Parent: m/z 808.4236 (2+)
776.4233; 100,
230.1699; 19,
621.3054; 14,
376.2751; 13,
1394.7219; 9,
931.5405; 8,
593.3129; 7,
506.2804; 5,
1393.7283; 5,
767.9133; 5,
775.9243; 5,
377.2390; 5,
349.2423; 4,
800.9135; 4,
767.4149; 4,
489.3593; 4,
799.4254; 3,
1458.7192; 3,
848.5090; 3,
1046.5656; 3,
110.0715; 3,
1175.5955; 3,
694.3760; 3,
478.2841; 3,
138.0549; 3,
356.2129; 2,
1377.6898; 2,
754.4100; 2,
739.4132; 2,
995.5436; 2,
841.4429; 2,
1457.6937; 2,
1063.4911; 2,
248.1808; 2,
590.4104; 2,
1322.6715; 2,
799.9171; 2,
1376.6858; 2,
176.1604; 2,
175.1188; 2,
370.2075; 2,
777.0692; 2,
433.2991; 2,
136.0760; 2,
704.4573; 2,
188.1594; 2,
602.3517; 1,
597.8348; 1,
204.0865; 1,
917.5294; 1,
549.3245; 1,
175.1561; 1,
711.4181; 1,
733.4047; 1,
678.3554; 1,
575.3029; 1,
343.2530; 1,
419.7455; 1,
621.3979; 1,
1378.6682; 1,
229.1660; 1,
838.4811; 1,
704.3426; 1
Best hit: (+229.16)-FEDM(+15.99)GSNTLK(+229.16) (0.99)
PTMs: a TMT 6/10/11-plex tag on the N-terminus, oxidation on M4 and a TMT 6/10/11-plex tag on K10
Chemical formula: C64[13C]8H116N14[15N]2O23S
Share of listed intensity explained: 68%
Bonds covered: 8 of 9
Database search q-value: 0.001
Protein: von Willebrand factor A domain-containing protein 1 (VWA1, A0A8V0YW75)
Protein's organism: Gallus gallus
Precursor neutral mass: 1614.833 Da
Order not fixed by the main ion series: G5-S6
Peak annotations: 230.1699 (cleaved tag), 349.2423 (a1), 376.2751 (y1), 377.2390 (b1), 478.2841 (a2), 489.3593 (y2), 506.2804 (b2), 590.4104 (y3), 593.3129 (a3), 621.3054 (b3), 704.3426 (b4-64), 704.4573 (y4), 776.4233 (precursor-64^2), 799.4254 (precursor-18^2), 799.9171 (precursor-17^2), 848.5090 (y6), 931.5405 (y7-64), 995.5436 (y7), 1046.5656 (y8-64), 1063.4911 (b8-64)

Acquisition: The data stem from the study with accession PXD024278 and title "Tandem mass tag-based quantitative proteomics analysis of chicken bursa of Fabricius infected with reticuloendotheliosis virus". Biological source: Gallus gallus. Digested with trypsin. Fragment spectra were generated by HCD and measured on Q Exactive Plus.